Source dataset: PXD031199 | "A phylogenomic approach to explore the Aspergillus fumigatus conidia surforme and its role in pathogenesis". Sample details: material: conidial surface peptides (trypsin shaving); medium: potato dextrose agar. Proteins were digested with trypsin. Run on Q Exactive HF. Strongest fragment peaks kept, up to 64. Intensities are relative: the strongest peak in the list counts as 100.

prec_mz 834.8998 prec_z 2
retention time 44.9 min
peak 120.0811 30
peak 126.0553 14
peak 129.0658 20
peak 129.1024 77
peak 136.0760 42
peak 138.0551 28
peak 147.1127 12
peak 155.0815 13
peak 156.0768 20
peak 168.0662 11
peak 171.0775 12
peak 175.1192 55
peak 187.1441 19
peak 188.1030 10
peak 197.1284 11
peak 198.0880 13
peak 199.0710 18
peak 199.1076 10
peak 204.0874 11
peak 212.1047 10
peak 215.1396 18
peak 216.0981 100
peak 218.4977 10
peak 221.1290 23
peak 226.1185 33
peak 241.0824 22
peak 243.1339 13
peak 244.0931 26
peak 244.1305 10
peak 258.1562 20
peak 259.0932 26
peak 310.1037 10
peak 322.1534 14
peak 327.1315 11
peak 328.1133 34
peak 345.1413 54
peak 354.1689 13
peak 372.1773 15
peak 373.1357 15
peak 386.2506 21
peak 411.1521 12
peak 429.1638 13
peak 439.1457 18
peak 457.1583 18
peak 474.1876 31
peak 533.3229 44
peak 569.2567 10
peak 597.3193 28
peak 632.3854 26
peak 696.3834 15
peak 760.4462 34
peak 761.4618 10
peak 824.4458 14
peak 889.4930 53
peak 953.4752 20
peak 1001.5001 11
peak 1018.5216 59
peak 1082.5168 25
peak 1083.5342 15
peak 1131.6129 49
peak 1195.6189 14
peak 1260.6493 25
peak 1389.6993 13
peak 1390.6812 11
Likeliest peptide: TNEELEEQVFKM(ox)R (secure, 99%)
Modifications: oxidation on M12 | Calculated mass: 1667.7825 Da | Explained intensity: 55% | Bond coverage: 10 of 12 | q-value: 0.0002 | Residues whose order the peaks leave open: T1-N2, F10-K11
Ions assigned: F immonium = 120.0811 | y1 = 175.1192 | a2 = 188.1030 | b2-18 = 198.0880 | b2-17 = 199.0710 | b2 = 216.0981 | y2-64 = 258.1562 | y2 = 322.1534 | b3-18 = 327.1315 | b3-17 = 328.1133 | b3 = 345.1413 | internal-EEL-18 = 354.1689 | internal-EEL = 372.1773 | internal-NEE = 373.1357 | y3-64 = 386.2506 | b4-17 = 457.1583 | b4 = 474.1876 | y4-64 = 533.3229 | b5-18 = 569.2567 | y4 = 597.3193 | y5-64 = 632.3854 | y5 = 696.3834 | y6-64 = 760.4462 | y6 = 824.4458 | y7-64 = 889.4930 | y7 = 953.4752 | y8 = 1082.5168 | y9-64 = 1131.6129 | y9 = 1195.6189 | y11-64 = 1389.6993